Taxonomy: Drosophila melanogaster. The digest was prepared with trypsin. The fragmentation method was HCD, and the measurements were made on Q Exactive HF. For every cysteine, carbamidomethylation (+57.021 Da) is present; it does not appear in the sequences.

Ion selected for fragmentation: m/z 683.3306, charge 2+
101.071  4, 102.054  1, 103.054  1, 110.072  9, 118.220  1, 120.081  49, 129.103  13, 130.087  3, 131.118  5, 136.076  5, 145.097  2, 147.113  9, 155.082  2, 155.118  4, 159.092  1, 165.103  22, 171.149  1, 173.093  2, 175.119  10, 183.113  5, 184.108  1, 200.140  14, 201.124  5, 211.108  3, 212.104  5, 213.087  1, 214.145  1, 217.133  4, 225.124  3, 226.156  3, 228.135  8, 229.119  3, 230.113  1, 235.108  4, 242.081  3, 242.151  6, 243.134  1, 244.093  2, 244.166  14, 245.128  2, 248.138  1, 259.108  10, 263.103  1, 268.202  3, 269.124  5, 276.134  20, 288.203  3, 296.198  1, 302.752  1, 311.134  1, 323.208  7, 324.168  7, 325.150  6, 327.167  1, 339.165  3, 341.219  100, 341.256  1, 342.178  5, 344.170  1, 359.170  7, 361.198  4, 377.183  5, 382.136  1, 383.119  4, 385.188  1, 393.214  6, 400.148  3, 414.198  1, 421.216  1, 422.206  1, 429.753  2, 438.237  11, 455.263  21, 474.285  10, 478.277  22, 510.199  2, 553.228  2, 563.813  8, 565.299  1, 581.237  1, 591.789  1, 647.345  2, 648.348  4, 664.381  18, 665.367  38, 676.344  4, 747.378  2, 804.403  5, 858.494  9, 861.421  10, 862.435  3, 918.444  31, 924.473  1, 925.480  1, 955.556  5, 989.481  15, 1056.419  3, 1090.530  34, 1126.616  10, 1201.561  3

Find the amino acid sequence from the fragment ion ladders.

With m/z 683.3306 and charge 2+, the precursor has a neutral mass of 1364.647 Da.

y series read C-terminus first; origin at water plus a proton (19.018):
y1 175.119: +156.101 = R
y2 361.198: +186.079 = W
y3 474.285: +113.087 = L/I
y5 676.344: +202.059 = a gap consistent with A + M, or D + S
y6 747.378: +71.034 = A
y7 804.403: +57.025 = G
y8 861.421: +57.018 = G
y9 918.444: +57.023 = G
y10 989.481: +71.037 = A
y11 1090.530: +101.049 = T
Between the last y ion and the whole peptide (MH+): 275.12 = a gap consistent with F + Q, or K + M(+15.99)

From a start of one proton (1.007), the b ions read from the N-terminal end:
b2 276.134: +275.127 = a gap consistent with F + Q, or K + M(+15.99)
b3 377.183: +101.049 = T

These steps get as far as <275.127>TAGGGA<202.059>LWR, leaving the gaps open. Leu and Ile weigh the same, so both are written L.

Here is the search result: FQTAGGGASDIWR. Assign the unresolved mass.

275.127: FQ, 275.127 by calculation
202.059: SD, 202.059 by calculation
Total: 1364.647 Da calculated, 1364.647 Da from the precursor.

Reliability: confident
Annotation:
101.071 → imm(Q)
120.081 → imm(F)
159.092 → imm(W)
175.119 → y1
212.104 → int. TAG-H2O
230.113 → int. TAG
248.138 → a2
259.108 → b2-NH3
276.134 → b2
344.170 → y2-NH3
359.170 → b3-H2O
361.198 → y2
377.183 → b3
422.206 → y8-H2O++
474.285 → y3
676.344 → y5
747.378 → y6
804.403 → y7
861.421 → y8
918.444 → y9
989.481 → y10
1090.530 → y11
1201.561 → y12-NH3